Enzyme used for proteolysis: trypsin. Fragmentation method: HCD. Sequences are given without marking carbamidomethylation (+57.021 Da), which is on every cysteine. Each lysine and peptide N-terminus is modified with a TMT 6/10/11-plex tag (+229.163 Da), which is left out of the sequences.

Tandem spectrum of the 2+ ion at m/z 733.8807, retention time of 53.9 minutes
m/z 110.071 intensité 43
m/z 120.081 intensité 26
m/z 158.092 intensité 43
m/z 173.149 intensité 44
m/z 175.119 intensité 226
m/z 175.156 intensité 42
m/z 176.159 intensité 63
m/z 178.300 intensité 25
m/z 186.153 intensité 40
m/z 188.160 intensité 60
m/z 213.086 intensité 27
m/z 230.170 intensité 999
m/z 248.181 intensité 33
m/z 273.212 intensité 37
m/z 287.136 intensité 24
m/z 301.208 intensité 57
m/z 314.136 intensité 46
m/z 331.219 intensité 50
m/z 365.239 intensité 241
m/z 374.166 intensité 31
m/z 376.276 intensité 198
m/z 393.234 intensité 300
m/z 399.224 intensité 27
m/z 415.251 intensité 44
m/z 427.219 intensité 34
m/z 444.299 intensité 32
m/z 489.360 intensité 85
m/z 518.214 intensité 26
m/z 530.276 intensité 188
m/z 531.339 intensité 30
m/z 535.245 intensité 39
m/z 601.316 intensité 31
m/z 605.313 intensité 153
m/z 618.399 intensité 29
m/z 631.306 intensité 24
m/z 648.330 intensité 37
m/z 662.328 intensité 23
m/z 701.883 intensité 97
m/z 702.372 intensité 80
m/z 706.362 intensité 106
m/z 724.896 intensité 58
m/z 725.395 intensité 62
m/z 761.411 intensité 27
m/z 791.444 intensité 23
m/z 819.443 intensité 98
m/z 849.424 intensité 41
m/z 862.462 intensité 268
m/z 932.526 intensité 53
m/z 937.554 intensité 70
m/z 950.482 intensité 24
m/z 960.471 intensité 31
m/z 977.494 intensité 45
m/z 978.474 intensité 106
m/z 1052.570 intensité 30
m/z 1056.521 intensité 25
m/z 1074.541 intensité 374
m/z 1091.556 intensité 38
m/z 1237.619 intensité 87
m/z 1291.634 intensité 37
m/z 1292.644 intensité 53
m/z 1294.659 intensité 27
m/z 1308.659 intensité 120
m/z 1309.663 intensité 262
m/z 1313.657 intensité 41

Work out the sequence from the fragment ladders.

The 2+ precursor at m/z 733.8807 corresponds to a neutral mass of 1465.747 Da.

The y-ion series, read from the C-terminus, with a start of 19.018 (water plus a proton):
y1 175.119: +156.101 = R
y 535.245: +360.126 = residues not identified by this step
y 648.330: +113.085 = L/I
y 761.411: +113.081 = L/I
y 862.462: +101.051 = T
y 977.494: +115.032 = D
y 1074.541: +97.047 = P
Step from the last y ion to MH+: 392.21 = Y with the terminal +229.16

b ions, from the N-terminus, starting at a proton (1.007):
b1 393.234: +392.227 = Y with the terminal +229.16
b3 605.313: +212.079 = a mass that would fit D + P
b4 706.362: +101.049 = T
b5 819.443: +113.081 = L/I
b6 932.526: +113.083 = L/I
b 1292.644: +360.118 = residues not identified by this step
Remaining mass between the last b ion and MH+ - H2O: 156.10 = R

What the steps support is YPDTLL{360.118}R; they leave the rest open. I and L are not distinguished.

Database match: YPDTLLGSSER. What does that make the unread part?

Gap 360.118 -> GSSE (360.128)
Its calculated mass is 1465.762 Da, and the precursor gives 1465.747.

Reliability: 0.90
Peak assignments:
158.092,y1-NH3+
175.119,y1+
230.170,whole tag
287.136,y2-NH3+
314.136,PDT internal
365.239,a1+
374.166,y3-NH3+
393.234,b1+
427.219,PDTL internal
518.214,y5-NH3+
535.245,y5+
605.313,b3+
631.306,y6-NH3+
648.330,y6+
706.362,b4+
761.411,y7+
791.444,a5+
819.443,b5+
862.462,y8+
932.526,b6+
960.471,y9-NH3+
977.494,y9+
1056.521,y10-H2O+
1074.541,y10+
1292.644,b10+